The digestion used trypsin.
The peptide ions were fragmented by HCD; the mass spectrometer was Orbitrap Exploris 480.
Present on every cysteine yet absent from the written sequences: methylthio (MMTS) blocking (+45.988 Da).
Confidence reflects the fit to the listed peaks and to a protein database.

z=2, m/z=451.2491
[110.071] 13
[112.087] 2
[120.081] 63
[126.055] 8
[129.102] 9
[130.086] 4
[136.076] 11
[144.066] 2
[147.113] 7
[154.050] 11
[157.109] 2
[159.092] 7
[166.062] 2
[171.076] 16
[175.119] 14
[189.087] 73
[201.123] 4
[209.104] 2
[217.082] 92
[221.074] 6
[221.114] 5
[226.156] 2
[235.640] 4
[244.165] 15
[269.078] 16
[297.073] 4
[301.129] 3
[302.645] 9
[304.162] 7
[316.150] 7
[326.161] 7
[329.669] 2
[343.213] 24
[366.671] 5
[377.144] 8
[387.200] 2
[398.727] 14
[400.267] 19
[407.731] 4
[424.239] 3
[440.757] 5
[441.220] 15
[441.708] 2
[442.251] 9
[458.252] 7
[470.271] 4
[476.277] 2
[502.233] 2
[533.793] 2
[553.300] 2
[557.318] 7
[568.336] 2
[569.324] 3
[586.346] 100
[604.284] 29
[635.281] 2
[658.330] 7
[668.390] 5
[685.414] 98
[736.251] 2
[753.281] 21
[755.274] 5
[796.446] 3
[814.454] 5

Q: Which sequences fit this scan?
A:
1. SEVWRPK, 0.99

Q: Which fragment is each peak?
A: [(586.346, "y4"), (685.414, "y5"), (217.082, "b2"), (189.087, "a2"), (343.213, "y5(2+)"), (400.267, "y3"), (244.165, "y2"), (398.727, "y6-H2O(2+)"), (129.102, "y1-H2O"), (159.092, "immonium W"), (316.150, "b3"), (658.330, "b5"), (147.113, "y1"), (814.454, "y6"), (668.390, "y5-NH3"), (130.086, "y1-NH3"), (407.731, "y6(2+)"), (796.446, "y6-H2O"), (569.324, "y4-NH3"), (568.336, "y4-H2O"), (226.156, "y2-H2O"), (502.233, "b4"), (112.087, "immonium R-NH3"), (329.669, "b5(2+)")]